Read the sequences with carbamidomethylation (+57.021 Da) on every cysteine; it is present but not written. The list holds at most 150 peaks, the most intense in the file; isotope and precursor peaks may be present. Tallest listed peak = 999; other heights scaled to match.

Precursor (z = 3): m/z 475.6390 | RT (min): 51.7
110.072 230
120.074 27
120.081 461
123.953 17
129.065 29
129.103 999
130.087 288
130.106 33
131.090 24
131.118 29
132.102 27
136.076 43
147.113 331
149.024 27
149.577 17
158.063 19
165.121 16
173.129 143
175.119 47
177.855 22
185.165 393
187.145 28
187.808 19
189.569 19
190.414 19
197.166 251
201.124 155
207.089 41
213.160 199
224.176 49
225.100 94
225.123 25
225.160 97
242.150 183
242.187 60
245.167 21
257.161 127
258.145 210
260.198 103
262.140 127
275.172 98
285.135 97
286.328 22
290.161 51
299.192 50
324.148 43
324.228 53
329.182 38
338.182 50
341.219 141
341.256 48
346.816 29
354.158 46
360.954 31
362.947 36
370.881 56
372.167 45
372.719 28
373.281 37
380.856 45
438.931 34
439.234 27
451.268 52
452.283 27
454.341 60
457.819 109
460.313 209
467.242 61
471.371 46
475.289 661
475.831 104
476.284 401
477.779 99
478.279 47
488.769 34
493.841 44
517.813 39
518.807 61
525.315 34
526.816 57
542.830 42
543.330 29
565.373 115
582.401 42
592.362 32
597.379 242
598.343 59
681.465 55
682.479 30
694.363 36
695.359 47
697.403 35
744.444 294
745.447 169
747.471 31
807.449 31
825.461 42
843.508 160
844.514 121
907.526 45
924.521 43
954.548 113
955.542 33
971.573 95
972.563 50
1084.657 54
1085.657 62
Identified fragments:
* 110.072 = immonium H
* 120.081 = immonium F
* 129.103 = y1-H2O
* 130.087 = y1-NH3
* 130.106 = y1-H2O iso1
* 131.090 = y1-NH3 iso1
* 147.113 = y1
* 173.129 = int. SL-CO
* 185.165 = int. IV-CO
* 187.145 = y3^2
* 201.124 = int. SL
* 207.089 = int. HS-H2O
* 213.160 = int. IV
* 224.176 = b2-H2O
* 225.100 = int. HS
* 225.160 = b2-NH3
* 242.150 = int. LQ
* 242.187 = b2
* 260.198 = y2
* 285.135 = int. FH
* 299.192 = y5^2
* 324.228 = b3-NH3
* 338.182 = int. HSL
* 341.219 = int. VLQ
* 341.256 = b3
* 354.158 = int. FHS-H2O
* 372.167 = int. FHS
* 372.719 = y6^2
* 373.281 = y3
* 451.268 = int. HSLL
* 454.341 = b4
* 460.313 = y4
* 477.779 = y8-NH3^2
* 478.279 = y8-NH3^2 iso1
* 517.813 = b9-H2O^2
* 526.816 = b9^2
* 542.830 = y9^2
* 543.330 = y9^2 iso1
* 565.373 = b5-NH3
* 582.401 = b5
* 592.362 = y10^2
* 597.379 = y5
* 681.465 = b6
* 744.444 = y6
* 745.447 = y6 iso1
* 843.508 = y7
* 844.514 = y7 iso1
* 954.548 = y8-NH3
* 971.573 = y8
* 1084.657 = y9
* 1085.657 = y9 iso1
Match: KIVLQVFHSLLK (confidence 0.99)
Theoretical neutral mass: 1423.8915 Da; Error: +2.6 ppm; Matched intensity: 64%; Protein match: Transformation/transcription domain-associated protein (TRRAP, Q9Y4A5); Neutral mass: 1423.895 Da; Residues whose order the peaks leave open: K1-I2

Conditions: In terms of species, the sample is from Homo sapiens. Enzyme used for proteolysis: trypsin. Spectra were acquired by HCD fragmentation.